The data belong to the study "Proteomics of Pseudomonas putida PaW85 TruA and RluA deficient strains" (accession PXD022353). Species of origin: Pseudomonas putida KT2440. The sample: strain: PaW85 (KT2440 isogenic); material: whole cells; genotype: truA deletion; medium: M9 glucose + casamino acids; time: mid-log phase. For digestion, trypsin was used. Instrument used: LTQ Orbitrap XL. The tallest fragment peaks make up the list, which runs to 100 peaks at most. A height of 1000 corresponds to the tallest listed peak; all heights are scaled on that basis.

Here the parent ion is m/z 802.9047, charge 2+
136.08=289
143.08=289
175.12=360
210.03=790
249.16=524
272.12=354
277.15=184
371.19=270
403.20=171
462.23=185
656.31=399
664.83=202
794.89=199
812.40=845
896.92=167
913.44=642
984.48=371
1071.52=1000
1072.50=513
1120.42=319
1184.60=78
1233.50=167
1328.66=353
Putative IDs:
1. LYGSLSATGVGHATDR, probability 99%
Modified residues: none; Formula: C68H109N21O24; Monoisotopic mass: 1603.7954 Da; Precursor mass error: -0.4 ppm; Explained intensity: 65%; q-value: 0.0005; Taxon: Pseudomonas putida; Observed mass: 1603.795 Da
Assignments: y1 +R = 175.12, y4 +ATD = 462.23, y6 +GH = 656.31, y8 +GV = 812.40, y9 +T = 913.44, y10 +A = 984.48, y11 +S = 1071.52, y12 +L = 1184.60, y14 +GS = 1328.66, y14^2+ = 664.83, b2 +LY = 277.15, b4-18 = 403.20, a2 = 249.16, Imm-Y = 136.08